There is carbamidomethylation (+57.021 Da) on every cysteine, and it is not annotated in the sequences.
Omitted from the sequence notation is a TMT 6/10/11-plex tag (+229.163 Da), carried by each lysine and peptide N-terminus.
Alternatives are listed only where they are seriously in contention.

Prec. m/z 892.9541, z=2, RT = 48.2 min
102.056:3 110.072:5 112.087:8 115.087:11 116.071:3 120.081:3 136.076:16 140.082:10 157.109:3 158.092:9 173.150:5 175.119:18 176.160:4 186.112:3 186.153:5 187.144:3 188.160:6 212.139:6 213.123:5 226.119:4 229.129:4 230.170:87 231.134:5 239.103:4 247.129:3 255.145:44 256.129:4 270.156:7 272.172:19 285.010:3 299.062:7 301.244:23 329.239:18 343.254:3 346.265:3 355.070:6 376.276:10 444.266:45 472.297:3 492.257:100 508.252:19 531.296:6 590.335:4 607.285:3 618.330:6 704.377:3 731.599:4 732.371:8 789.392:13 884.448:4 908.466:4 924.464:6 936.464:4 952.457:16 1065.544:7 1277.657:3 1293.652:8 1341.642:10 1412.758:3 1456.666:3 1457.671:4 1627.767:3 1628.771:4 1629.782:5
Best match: none found
Measured neutral mass: 1783.894 Da

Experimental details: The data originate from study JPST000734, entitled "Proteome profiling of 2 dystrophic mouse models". Sample species: Mus musculus. Recorded for this sample: strain: C57BL/6 background; material: tibialis anterior muscle; health: mixed: healthy and Duchenne muscular dystrophy models; time: 16 weeks of age; multiplexed genotypes: wild type, mdx, mdx52 (3 mice each); fraction: IEF fraction 19. The digest was prepared with trypsin. The fragmentation method was HCD, and the measurements were made on Q Exactive.